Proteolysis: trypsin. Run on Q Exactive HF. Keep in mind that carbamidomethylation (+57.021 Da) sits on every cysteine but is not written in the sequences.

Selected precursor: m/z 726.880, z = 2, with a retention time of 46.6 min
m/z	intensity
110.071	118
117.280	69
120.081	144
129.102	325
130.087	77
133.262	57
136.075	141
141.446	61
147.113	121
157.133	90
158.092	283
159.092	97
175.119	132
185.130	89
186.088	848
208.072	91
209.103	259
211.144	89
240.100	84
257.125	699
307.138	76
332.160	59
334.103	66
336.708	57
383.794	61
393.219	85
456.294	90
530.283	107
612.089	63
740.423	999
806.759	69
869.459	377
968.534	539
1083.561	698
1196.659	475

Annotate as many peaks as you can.
175.119 y1 +R; 530.283 y4 +HAF; 740.423 y6 +PI; 869.459 y7 +E; 968.534 y8 +V; 1083.561 y9 +D; 186.088 b2 +NA; 257.125 b3 +A; 240.100 b3-NH3; 158.092 a2; 157.133 int. AL-CO; 185.130 int. AL; 209.103 int. HA; 211.144 int. PI; 110.071 imm H; 120.081 imm F

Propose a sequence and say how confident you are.
NAALDVEPIHAFR, probable